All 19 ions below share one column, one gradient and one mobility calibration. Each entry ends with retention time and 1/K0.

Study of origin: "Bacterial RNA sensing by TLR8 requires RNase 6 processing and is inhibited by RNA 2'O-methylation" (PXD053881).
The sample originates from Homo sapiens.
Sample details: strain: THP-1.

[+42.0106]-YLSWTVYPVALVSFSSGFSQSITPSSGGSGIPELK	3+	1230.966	89.0	1.433
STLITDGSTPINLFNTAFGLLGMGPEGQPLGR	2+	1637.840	95.3	1.495
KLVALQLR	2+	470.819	30.1	0.854
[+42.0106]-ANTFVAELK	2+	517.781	48.8	0.855
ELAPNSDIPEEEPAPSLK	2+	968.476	52.7	1.126
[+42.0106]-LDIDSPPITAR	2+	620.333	63.1	0.911
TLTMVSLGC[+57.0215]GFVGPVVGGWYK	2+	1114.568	88.8	1.245
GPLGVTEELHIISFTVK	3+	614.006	80.9	0.856
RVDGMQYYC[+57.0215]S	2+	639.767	26.9	0.903
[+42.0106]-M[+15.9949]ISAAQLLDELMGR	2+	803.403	95.3	1.113
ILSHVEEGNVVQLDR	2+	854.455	40.5	1.066
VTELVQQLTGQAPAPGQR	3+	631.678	60.1	0.880
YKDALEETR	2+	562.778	9.1	0.884
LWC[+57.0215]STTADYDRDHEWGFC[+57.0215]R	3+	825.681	56.1	0.990
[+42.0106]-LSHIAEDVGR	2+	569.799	32.6	0.885
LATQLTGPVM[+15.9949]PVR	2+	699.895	42.7	0.972
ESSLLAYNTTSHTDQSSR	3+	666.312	26.1	0.870
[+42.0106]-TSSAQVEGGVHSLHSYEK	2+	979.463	26.4	1.243
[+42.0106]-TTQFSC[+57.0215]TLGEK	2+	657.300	39.1	0.964